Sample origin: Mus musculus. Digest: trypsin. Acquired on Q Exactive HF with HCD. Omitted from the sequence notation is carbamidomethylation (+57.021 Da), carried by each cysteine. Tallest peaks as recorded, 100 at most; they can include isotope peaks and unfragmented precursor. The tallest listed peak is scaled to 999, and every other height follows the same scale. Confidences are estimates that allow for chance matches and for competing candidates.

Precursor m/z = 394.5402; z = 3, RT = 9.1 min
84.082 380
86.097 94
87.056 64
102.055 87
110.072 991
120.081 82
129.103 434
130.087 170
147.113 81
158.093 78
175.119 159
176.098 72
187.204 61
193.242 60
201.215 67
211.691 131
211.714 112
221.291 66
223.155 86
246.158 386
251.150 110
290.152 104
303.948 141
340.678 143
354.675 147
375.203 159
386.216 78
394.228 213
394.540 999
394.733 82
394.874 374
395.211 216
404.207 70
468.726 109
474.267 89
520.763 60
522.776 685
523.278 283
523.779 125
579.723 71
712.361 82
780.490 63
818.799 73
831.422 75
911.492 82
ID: HGRVEEVEAR
Certainty: secure, 99%
Next best: nothing close
Calculated monoisotopic mass: 1180.5949 Da
Explained intensity: 63%
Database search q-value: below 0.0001
Source protein: 5'-AMP-activated protein kinase catalytic subunit alpha-2 (Prkaa2, Q8BRK8)
Organism: Mus musculus
Measured neutral mass: 1180.599 Da
Residues whose order the peaks leave open: G2-R3, V4-E5
Explained peaks:
  175.12 y1
  246.16 y2
  375.20 y3
  474.27 y4
  831.42 y7
  522.78 y9++
  176.10 b3++
  290.15 b5++
  354.68 b6++
  404.21 b7++
  468.73 b8++
  158.09 y1-NH3
  394.54 precursor+++
  102.06 Imm-E
  110.07 Imm-H
  394.87 precursor+++ isotope
  395.21 precursor+++ 2nd isotope
  523.28 y9++ isotope
  523.78 y9++ 2nd isotope